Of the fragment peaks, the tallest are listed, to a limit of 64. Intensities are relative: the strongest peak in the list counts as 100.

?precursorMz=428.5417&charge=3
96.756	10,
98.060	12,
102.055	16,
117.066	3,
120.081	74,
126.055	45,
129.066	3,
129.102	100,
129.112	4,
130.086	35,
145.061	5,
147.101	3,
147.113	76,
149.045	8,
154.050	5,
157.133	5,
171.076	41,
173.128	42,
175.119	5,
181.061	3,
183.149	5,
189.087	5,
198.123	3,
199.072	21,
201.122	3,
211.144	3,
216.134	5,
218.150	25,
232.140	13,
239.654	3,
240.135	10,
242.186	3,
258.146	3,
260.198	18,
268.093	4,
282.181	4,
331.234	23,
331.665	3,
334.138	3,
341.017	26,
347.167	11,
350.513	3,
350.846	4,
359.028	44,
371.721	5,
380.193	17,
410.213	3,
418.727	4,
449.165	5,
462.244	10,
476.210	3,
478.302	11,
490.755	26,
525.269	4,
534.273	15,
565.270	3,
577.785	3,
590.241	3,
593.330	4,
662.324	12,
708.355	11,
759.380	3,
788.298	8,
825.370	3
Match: ESSGSKDDFAIK 0.99
Modifications: none
Molecular formula: C54H86N14O22
Precursor error: -0.7 ppm
Cleavages seen: 11 of 11
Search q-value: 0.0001
Protein match: V-type proton ATPase subunit G (TRIADDRAFT_63629, B3RND3)
Fragment assignments:
  102.055 a1
  117.066 int. SG-CO
  120.081 imm F
  129.102 y1-H2O
  130.086 y1-NH3
  145.061 int. SG
  147.113 y1
  189.087 a2
  198.123 int. SK-H2O
  199.072 b2-H2O
  216.134 int. SK
  239.654 y4^2
  242.186 y2-H2O
  260.198 y2
  331.234 y3
  334.138 int. DFA
  410.213 y7-NH3^2
  418.727 y7^2
  449.165 int. DDFA
  462.244 y8^2
  478.302 y4
  490.755 y9^2
  525.269 y10-H2O^2
  534.273 y10^2
  577.785 y11^2
  593.330 y5
  708.355 y6
  788.298 b8-H2O

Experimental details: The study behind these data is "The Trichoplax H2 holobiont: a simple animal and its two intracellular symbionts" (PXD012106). The sample is from Trichoplax sp. H2. Recorded for this sample: material: whole animals. Digestion of the proteins employed trypsin. Mass spectrometer: Q Exactive. Fragmentation method: HCD.